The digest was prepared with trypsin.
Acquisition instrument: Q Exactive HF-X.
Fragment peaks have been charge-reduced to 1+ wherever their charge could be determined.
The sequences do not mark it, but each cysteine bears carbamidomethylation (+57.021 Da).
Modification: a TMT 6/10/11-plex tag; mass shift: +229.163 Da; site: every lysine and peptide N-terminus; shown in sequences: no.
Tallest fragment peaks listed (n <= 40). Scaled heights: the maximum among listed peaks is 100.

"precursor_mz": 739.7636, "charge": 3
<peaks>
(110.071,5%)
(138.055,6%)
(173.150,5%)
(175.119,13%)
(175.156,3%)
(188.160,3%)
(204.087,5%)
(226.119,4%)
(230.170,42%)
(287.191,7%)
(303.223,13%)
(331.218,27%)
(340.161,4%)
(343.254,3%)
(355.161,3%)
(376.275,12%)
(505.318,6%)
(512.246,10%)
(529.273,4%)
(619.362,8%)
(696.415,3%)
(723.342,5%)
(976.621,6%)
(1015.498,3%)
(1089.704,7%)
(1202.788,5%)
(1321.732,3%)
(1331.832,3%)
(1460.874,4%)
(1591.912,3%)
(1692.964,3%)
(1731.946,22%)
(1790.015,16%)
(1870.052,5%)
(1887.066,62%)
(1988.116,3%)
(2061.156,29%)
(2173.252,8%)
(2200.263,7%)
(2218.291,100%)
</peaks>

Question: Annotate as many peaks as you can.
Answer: whole tag at 230.17 | a1 at 303.22 | b1 at 331.22 | y1 at 376.28 | y2 at 505.32 | y3 at 619.36 | y4 at 976.62 | b7 at 1015.50 | y5 at 1089.70 | y6 at 1202.79 | y7 at 1331.83 | y8 at 1460.87 | y9 at 1591.91 | y10 at 1692.96 | y11 at 1790.02 | y12-NH3 at 1870.05 | y12 at 1887.07

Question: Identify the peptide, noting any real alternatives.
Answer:
1. TPPTMEEILKNEK, 99%